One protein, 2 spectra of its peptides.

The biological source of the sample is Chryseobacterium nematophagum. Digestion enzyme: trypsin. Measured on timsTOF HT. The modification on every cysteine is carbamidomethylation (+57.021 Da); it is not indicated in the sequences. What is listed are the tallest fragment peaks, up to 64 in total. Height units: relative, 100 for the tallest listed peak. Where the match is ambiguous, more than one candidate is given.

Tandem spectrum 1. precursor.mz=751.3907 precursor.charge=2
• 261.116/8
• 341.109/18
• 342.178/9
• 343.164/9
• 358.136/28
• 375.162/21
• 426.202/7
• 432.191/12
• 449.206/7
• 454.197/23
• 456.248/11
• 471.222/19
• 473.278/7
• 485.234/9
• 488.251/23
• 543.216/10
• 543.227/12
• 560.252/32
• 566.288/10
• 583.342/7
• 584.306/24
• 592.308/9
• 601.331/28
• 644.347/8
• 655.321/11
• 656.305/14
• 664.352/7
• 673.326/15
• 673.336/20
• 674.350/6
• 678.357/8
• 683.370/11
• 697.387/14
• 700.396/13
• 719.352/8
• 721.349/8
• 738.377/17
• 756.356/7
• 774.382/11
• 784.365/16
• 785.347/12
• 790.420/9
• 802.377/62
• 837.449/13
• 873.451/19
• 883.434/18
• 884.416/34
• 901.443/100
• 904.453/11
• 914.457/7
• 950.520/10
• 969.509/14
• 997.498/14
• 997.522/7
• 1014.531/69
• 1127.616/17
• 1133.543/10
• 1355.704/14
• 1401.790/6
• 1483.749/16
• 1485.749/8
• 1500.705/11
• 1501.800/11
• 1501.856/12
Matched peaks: 261.116: y_2; 342.178: int LNN; 358.136: y_3-NH3; 375.162: y_3; 432.191: b_4; 471.222: y_4-NH3; 485.234: int NQLE; 488.251: y_4; 543.227: b_5-NH3; 560.252: b_5; 584.306: y_5-NH3; 601.331: y_5; 655.321: b_6-H2O; 656.305: b_6-NH3; 673.336: b_6; 683.370: y_6-NH3; 700.396: y_6; 738.377: b_7-CH4SO; 774.382: a_7; 784.365: b_7-H2O; 785.347: b_7-NH3; 802.377: b_7; 837.449: b_8-CH4SO; 873.451: a_8; 883.434: b_8-H2O; 884.416: b_8-NH3; 901.443: b_8; 997.498: b_9-NH3; 1014.531: b_9; 1127.616: b_10; 1355.704: b_12
Likeliest peptide: M(+15.99)GLNQLEVILNNQ 99%

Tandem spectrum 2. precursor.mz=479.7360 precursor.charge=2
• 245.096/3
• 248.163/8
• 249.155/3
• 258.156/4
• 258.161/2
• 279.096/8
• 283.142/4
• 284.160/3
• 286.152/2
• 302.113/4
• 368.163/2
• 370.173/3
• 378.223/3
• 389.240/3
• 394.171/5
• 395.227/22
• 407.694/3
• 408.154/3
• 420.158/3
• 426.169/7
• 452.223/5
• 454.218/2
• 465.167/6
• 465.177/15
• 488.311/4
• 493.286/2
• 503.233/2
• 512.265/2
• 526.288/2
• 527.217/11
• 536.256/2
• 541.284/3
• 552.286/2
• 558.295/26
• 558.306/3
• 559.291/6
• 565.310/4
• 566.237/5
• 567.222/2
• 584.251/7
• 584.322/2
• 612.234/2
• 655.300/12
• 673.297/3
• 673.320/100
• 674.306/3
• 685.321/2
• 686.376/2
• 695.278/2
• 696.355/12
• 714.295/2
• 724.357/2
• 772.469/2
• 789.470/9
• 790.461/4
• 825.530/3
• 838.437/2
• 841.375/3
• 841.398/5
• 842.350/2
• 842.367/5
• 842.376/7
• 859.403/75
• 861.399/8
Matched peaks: 248.163: y_2; 258.161: a_2; 286.152: b_2; 302.113: int WD; 395.227: y_3; 426.169: int DYF; 465.177: int WDY; 527.217: int DYFT; 558.295: y_4; 655.300: y_5-H2O; 673.320: y_5; 841.398: y_6-H2O; 842.376: y_6-NH3; 859.403: y_6
Likeliest peptide: VWDYFTK 99%

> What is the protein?
SRPBCC domain-containing protein (D1632_03070, A0A3M7LDZ8).

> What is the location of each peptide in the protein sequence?
VWDYFTK (29-35), MGLNQLEVILNNQ (151-163).

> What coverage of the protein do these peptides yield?
covered=20; length=163 residues; coverage=12%